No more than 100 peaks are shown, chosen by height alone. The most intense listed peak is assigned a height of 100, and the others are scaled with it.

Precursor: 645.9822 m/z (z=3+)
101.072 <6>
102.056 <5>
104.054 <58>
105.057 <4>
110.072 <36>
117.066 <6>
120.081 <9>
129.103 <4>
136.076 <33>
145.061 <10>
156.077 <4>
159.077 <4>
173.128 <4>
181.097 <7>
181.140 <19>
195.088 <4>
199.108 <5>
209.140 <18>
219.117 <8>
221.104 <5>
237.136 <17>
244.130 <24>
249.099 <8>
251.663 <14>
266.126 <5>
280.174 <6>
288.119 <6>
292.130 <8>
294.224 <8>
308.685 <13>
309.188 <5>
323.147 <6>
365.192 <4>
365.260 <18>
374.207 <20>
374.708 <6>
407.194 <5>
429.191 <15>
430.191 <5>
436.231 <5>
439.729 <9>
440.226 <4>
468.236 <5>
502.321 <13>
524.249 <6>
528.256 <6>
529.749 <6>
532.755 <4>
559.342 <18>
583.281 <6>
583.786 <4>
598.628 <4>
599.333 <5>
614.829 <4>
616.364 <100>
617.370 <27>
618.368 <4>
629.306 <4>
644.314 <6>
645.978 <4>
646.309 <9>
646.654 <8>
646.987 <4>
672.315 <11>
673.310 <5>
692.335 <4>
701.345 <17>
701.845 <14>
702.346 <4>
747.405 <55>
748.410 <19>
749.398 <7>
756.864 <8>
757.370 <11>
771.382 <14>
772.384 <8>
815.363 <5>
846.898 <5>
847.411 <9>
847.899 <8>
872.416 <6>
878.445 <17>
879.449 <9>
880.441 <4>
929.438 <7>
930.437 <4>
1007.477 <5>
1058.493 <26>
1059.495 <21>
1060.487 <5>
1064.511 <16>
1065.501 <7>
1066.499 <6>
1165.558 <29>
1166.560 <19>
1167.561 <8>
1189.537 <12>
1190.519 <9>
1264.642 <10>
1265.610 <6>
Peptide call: SGVYQHVTGEMMGGHAIR[Label:13C(6)] (99%)
Molecular formula: C75[13C]6H128N26O25S2
Precursor error: +3.2 ppm
Explained intensity: 84%
Bond coverage: 16 of 17
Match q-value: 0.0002
Precursor neutral mass: 1934.925 Da
Stretches of unproven order: S1-G2
Ions assigned: 101.072 Imm-Q | 102.056 Imm-E | 104.054 Imm-M | 105.057 Imm-M iso1 | 110.072 Imm-H | 117.066 a2 | 136.076 Imm-Y | 145.061 b2 | 159.077 internal-TG | 181.140 y1 | 195.088 internal-GH | 209.140 internal-HV-CO | 237.136 internal-HV | 244.130 b3 | 251.663 y4^2 | 266.126 internal-QH | 280.174 y5^2 | 288.119 internal-TGE | 292.130 internal-YQ | 294.224 y2 | 308.685 y6^2 | 309.188 y6^2 iso1 | 323.147 internal-GGHA | 365.192 internal-QHV | 365.260 y3 | 374.207 y7^2 | 374.708 y7^2 iso1 | 407.194 b4 | 429.191 internal-YQH | 430.191 internal-YQH iso1 | 439.729 y8^2 | 440.226 y8^2 iso1 | 502.321 y4 | 524.249 y10-NH3^2 | 528.256 internal-VYQH | 529.749 b10^2 | 532.755 y10^2 | 559.342 y5 | 583.281 y11^2 | 583.786 y11^2 iso1 | 599.333 y6-NH3 | 616.364 y6 | 617.370 y6 iso1 | 618.368 y6 iso2 | 644.314 a6 | 645.978 precursor^3 | 646.309 precursor^3 iso1 | 672.315 b6 | 692.335 y13-H2O^2 | 701.345 y13^2 | 701.845 y13^2 iso1 | 702.346 y13^2 iso2 | 747.405 y7 | 748.410 y7 iso1 | 756.864 y14-NH3^2 | 757.370 y14-NH3^2 iso1 | 771.382 b7 | 772.384 b7 iso1 | 846.898 y15^2 | 878.445 y8 | 879.449 y8 iso1 | 1007.477 y9 | 1058.493 b10 | 1059.495 b10 iso1 | 1064.511 y10 | 1165.558 y11 | 1166.560 y11 iso1 | 1167.561 y11 iso2 | 1189.537 b11

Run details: The specimen is from Homo sapiens. Experimental condition: strain: SNU-16; material: cells; health: stomach cancer; fraction: fraction 6. Protease used: trypsin. Instrument: Q Exactive, HCD.